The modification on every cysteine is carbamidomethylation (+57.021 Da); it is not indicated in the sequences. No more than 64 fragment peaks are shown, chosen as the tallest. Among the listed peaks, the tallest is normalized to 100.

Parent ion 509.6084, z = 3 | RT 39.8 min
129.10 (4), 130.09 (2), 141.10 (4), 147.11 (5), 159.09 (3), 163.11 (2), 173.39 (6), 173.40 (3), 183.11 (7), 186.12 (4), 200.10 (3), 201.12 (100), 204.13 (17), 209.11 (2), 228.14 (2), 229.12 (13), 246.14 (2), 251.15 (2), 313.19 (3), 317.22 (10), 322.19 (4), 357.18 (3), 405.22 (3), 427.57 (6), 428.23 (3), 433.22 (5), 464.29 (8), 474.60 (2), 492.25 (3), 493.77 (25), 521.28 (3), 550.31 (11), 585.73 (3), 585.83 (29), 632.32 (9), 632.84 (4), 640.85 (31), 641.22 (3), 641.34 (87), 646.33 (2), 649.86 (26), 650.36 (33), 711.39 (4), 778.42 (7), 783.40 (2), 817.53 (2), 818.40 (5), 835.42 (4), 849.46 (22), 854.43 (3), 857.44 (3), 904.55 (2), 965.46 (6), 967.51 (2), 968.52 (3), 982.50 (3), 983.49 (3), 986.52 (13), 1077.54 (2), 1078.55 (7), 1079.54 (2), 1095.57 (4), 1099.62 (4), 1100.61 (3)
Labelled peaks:
129.10,y(1)-H2O
130.09,y(1)-NH3
147.11,y(1)
159.09,imm W
186.12,y(2)-H2O
200.10,internal QA
201.12,a(2)
204.13,y(2)
209.11,internal HA
229.12,b(2)
251.15,internal LH
313.19,internal LQA
317.22,y(3)
322.19,internal ALH
357.18,b(3)
464.29,y(4)
493.77,y(8)(2+)
550.31,y(9)(2+)
585.83,y(10)(2+)
641.34,y(11)-NH3(2+)
649.86,y(11)(2+)
650.36,y(11)(2+) M+1
778.42,y(6)
849.46,y(7)
986.52,y(8)
First choice: DLQALHAQWFLGK
How sure: 99%
Formula: C72H107N19O18 | Calculated mass: 1525.8041 Da | Precursor error: -0.5 ppm | Matched intensity: 72% | Bonds covered: 10 of 12 | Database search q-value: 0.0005 | Source protein: Ureidoglycolate lyase (FEAC_17270, A0A0D8FT94) | Location: 164-176 | Taxon: Ferrimicrobium acidiphilum | Neutral mass: 1525.803 Da

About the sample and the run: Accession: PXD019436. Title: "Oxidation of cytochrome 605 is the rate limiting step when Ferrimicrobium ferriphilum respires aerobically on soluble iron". Organism(s): Ferrimicrobium acidiphilum DSM 19497. Experimental condition: run type: fraction series; strain: DSM 19497; material: cells; fraction: basic reverse phase fraction 03. The proteins were cleaved with trypsin. The measurements used Orbitrap Fusion as the mass spectrometer and HCD for fragmentation.